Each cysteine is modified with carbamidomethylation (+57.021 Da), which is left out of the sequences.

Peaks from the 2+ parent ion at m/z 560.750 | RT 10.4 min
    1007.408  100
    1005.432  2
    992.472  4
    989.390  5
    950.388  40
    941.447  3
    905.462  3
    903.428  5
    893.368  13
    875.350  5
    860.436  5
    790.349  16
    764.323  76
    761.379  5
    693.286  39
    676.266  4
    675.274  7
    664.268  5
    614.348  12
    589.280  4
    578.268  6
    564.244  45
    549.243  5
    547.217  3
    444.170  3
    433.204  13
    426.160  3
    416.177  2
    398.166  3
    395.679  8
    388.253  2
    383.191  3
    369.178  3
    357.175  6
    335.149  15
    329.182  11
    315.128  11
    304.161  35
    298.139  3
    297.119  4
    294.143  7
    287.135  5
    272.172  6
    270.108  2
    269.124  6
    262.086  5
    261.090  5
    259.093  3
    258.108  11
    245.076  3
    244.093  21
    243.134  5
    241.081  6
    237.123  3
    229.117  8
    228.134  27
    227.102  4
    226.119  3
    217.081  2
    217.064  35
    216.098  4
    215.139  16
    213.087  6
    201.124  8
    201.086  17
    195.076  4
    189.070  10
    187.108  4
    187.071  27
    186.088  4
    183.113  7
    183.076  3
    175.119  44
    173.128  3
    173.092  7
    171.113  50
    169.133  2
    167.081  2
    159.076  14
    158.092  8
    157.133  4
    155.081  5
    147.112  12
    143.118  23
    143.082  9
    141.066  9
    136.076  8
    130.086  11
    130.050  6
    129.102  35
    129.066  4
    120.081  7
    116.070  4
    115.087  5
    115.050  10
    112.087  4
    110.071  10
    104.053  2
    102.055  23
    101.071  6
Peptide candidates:
1) LGGEAEMEER	0.99
PTMs: none; Share of listed intensity explained: 63%; Cleavages seen: 9 of 9; Order taken from the database: none
Labelled peaks:
  175.12 y1
  304.16 y2
  433.20 y3
  564.24 y4
  693.29 y5
  764.32 y6
  893.37 y7
  950.39 y8
  1007.41 y9
  171.11 b2
  228.13 b3
  357.18 b4
  158.09 y1-NH3
  287.14 y2-NH3
  416.18 y3-NH3
  547.22 y4-NH3
  675.27 y5-H2O
  676.27 y5-NH3
  875.35 y7-H2O
  989.39 y9-H2O
  143.12 a2
  329.18 a4
  115.05 internal GG
  159.08 internal GE-CO
  173.09 internal EA-CO
  183.08 internal EA-H2O
  187.07 internal GE
  201.09 internal EA
  241.08 internal EE-H2O
  244.09 internal GGE
  258.11 internal GEA
  259.09 internal EE
  261.09 internal EM
  315.13 internal GGEA
  102.06 imm(E)
  104.05 imm(M)
  112.09 imm(R-NH3)

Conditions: The sample material stems from Homo sapiens. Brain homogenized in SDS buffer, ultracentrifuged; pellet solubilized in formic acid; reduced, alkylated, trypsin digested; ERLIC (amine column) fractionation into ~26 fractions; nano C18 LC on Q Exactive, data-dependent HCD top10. Sample details: run type: fraction series; material: post-mortem brain tissue; clinical group: dementia; fraction: ERLIC fraction 11. The spectra were recorded with HCD fragmentation.